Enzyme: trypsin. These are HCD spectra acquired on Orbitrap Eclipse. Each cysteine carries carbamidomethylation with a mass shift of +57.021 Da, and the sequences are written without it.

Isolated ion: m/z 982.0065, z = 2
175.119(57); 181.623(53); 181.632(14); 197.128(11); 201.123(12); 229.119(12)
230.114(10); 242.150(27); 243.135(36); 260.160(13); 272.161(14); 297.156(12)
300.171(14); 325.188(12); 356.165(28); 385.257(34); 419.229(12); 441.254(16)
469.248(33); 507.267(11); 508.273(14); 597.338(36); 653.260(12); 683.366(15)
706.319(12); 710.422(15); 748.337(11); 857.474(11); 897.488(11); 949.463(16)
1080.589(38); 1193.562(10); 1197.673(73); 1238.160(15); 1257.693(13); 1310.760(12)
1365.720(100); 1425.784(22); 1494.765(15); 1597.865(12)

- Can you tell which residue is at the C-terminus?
  Arginine, symbol R.

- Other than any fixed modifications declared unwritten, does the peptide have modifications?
  Yes. Mods: cyclisation to pyroglutamate on the N-terminus.

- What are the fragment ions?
  175.119: y1+; 385.257: y3+; 597.338: y5+; 710.422: y6+; 1080.589: y9+; 1365.720: y12+; 683.366: y12++; 1494.765: y13+; 356.165: b3+; 469.248: b4+; 441.254: a4+; 243.135: int. IE

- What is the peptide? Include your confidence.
  [Gln->pyro-Glu]-QMIIEPTSPCLLPDPLR
Certainty: 0.99

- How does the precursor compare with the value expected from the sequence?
  The error is +1.5 ppm, given a calculated m/z of 982.0050.

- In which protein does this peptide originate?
  Mitochondrial import inner membrane translocase subunit TIM50 (Timm50, A0A9J7GGM2), residues 206 to 222; the same sequence is also encoded elsewhere (other genes: 2).

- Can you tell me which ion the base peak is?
  m/z 1365.720 is labelled y12+, which refers to the last 12 residues (PTSPCLLPDPLR), charge 1+.

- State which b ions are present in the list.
  b3 and b4.